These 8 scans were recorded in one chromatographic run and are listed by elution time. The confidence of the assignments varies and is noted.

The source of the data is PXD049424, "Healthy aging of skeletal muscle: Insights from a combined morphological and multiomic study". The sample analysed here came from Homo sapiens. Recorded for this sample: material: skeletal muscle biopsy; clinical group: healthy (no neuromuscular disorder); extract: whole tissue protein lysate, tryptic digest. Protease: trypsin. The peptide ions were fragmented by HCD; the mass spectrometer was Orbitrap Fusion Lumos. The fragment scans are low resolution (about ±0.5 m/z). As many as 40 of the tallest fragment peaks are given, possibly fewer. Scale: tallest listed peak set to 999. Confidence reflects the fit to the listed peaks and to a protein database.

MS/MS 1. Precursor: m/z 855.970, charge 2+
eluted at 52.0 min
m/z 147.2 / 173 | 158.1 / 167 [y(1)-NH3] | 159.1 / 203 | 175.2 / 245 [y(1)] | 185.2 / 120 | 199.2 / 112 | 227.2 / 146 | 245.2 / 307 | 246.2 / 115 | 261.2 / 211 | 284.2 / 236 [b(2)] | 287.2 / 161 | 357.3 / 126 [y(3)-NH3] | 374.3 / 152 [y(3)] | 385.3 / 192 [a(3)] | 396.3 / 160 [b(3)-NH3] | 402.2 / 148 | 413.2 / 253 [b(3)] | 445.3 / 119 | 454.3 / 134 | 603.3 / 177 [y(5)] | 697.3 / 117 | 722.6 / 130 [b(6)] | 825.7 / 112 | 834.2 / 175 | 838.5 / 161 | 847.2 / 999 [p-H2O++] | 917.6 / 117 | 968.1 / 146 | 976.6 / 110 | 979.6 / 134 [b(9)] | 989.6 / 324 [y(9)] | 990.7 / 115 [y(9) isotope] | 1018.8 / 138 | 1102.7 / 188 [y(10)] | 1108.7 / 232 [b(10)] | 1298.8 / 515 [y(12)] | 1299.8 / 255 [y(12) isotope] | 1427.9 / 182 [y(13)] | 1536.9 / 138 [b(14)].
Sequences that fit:
1. (fo)-VREPVISAVEQTAQR 85%
Order not shown by the fragments: V1-R2, P4-V5, S7-V9, Q11-T12, A13-Q14

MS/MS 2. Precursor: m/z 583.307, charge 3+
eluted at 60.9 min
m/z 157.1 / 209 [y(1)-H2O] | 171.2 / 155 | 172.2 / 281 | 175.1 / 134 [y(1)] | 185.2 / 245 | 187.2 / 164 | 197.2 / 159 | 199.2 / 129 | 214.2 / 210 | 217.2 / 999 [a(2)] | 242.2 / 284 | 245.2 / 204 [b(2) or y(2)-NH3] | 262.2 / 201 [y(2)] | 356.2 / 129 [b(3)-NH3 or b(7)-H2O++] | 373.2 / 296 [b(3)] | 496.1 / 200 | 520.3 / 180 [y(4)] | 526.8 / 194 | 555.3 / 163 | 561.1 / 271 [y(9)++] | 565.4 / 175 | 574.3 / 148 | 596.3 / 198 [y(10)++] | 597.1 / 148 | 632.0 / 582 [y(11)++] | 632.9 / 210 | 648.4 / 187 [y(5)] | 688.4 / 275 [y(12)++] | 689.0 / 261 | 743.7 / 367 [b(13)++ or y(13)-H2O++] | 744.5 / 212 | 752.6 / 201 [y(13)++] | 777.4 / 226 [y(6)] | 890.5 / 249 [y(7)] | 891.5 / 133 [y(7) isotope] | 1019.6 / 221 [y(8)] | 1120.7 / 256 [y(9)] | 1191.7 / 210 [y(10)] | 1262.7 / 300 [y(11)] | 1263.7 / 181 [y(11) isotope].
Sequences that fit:
1. MLQIAATELEKEESR 90%
Order not shown by the fragments: M1-L2

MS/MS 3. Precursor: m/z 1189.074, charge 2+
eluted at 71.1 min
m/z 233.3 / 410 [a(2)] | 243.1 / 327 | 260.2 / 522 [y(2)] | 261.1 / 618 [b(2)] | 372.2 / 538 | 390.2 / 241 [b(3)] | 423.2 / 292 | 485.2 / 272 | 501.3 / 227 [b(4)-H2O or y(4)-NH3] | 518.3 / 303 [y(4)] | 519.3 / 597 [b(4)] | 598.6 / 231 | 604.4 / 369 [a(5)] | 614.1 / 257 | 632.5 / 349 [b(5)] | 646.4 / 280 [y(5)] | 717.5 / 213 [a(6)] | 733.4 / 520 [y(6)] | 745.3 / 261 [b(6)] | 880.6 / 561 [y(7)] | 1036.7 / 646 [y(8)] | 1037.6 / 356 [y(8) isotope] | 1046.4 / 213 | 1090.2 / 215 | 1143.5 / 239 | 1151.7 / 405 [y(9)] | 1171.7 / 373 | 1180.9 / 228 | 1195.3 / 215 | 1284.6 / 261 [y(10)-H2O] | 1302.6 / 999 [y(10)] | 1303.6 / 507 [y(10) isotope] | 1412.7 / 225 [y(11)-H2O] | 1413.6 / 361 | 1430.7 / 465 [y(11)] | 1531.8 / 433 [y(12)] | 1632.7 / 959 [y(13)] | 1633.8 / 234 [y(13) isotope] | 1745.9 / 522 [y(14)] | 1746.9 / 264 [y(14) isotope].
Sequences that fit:
1. FLEELLTTQC(triox)DRFSQEEIK 85%
Order not shown by the fragments: F1-L2, I18-K19

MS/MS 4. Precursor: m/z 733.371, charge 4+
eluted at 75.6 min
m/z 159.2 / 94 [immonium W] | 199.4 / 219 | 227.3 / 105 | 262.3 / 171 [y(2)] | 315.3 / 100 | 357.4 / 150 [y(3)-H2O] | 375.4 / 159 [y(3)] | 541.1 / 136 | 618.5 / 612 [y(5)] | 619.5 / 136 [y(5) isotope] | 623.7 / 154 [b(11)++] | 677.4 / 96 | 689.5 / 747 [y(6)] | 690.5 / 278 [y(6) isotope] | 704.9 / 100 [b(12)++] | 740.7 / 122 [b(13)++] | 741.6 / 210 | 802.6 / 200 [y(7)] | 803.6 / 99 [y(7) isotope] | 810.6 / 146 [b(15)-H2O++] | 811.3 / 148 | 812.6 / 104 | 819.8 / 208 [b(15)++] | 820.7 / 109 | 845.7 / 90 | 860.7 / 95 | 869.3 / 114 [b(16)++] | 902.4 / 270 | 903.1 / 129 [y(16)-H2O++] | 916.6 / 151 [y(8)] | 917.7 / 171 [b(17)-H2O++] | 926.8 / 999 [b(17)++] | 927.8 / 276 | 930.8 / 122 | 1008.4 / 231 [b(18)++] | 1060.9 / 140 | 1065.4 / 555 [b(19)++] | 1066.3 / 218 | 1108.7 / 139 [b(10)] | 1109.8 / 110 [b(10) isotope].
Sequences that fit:
1. (fo)-GKPEAHFSLIHYAGTVDYNIAGWLDK 20%
2. GKPEAHFS(fo)LIHYAGTVDYNIAGWLDK 15%
3. GK(fo)PEAHFSLIHYAGTVDYNIAGWLDK 15%
Too few site-determining ions to place the modification firmly.

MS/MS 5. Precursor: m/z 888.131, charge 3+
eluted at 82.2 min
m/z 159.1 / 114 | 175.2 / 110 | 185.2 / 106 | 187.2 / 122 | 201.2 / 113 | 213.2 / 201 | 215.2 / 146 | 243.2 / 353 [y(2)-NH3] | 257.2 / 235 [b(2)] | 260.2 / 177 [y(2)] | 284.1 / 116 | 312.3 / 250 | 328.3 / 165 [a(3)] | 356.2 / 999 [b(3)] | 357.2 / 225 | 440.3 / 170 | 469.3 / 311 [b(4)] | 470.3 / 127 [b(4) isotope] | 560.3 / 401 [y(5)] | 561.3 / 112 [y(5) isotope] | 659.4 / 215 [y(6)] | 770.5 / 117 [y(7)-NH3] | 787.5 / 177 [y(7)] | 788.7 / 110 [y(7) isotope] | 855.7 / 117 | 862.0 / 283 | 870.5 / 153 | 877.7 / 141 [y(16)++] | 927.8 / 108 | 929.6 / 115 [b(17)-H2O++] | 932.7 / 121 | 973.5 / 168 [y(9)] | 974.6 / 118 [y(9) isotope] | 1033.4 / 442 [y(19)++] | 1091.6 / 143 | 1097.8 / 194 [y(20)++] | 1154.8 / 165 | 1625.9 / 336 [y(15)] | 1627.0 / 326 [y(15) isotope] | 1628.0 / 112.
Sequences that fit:
1. (fo)-DLVIEPDVKPAFSSYSVQVGQDLK 35%

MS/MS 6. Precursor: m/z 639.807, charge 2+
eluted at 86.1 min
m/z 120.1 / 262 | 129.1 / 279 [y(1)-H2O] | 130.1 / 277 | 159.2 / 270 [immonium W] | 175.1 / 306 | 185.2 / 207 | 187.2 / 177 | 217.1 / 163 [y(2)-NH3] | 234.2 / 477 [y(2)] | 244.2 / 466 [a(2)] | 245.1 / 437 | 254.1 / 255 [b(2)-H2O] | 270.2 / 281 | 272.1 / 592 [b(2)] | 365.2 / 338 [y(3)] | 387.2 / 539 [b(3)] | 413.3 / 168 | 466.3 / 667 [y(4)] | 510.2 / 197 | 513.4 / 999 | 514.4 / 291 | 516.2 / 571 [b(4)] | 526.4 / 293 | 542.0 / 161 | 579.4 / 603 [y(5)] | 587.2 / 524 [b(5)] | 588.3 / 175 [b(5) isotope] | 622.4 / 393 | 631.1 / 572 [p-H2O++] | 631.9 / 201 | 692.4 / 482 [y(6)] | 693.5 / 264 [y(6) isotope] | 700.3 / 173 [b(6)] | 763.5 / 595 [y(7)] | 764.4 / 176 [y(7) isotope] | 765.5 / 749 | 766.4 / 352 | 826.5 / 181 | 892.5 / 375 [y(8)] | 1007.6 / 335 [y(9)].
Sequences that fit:
1. (fo)-GWDEALLTMSK 90%
Order not shown by the fragments: G1-W2, S10-K11

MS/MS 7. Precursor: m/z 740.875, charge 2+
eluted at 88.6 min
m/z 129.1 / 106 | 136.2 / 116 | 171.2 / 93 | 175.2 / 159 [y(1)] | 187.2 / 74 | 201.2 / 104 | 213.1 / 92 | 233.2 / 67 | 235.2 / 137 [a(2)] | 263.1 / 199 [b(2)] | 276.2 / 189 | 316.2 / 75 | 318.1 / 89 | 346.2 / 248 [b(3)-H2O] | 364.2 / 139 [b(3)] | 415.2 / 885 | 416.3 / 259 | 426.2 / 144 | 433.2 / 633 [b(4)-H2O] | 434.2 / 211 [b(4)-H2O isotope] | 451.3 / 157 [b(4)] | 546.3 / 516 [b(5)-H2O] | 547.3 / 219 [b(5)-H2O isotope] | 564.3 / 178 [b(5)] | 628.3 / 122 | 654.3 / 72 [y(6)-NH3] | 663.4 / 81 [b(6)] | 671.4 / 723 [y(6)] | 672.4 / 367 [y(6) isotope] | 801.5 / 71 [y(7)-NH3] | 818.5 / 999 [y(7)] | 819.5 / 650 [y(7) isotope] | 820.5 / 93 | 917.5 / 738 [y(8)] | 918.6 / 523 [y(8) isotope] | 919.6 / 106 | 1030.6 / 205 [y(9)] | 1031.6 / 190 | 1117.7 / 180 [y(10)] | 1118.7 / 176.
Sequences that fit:
1. (fo)-SFTSLVFPNGVER 75%
2. S(fo)FTSLVFPNGVER 5%
Too few site-determining ions to place the modification firmly.

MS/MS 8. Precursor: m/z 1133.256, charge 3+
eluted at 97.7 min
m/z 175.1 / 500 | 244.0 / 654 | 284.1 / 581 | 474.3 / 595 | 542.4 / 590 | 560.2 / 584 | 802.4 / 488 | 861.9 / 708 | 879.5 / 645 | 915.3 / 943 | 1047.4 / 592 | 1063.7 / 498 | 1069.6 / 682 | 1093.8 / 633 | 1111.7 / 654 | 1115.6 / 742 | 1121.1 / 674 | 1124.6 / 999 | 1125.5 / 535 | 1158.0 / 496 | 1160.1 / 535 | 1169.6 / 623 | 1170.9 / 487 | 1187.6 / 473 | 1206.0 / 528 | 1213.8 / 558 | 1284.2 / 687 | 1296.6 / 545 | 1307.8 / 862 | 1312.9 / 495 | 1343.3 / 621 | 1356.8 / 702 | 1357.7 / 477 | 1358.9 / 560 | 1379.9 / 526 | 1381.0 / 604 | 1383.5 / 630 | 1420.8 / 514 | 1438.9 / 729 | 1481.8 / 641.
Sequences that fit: no confident match